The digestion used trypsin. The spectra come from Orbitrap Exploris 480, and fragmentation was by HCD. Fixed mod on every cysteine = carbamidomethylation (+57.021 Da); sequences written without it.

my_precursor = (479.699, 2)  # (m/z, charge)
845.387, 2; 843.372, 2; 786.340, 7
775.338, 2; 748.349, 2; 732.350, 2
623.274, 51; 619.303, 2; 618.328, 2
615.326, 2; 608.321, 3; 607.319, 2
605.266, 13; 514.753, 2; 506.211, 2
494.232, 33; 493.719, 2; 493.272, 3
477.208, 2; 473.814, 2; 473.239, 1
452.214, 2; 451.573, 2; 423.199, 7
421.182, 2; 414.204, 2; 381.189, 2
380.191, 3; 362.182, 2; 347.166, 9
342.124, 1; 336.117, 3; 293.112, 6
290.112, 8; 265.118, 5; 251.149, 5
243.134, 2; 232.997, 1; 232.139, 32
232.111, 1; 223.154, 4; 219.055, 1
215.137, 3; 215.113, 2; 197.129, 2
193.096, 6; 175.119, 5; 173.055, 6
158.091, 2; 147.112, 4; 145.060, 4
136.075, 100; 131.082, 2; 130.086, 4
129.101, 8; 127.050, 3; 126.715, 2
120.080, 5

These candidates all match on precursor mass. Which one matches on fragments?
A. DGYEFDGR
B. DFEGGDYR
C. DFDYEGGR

A. b and y ions matched to peaks: 8 for A, 2 for B and 3 for C.

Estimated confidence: 99%
What each peak is:
m/z 175.119: y1
m/z 232.139: y2
m/z 347.166: y3
m/z 494.232: y4
m/z 623.274: y5
m/z 786.340: y6
m/z 173.055: b2
m/z 336.117: b3
m/z 158.091: y1-NH3
m/z 215.113: y2-NH3
m/z 477.208: y4-NH3
m/z 605.266: y5-H2O
m/z 145.060: a2
m/z 265.118: internal-YE-CO
m/z 293.112: internal-YE
m/z 120.080: immonium F
m/z 136.075: immonium Y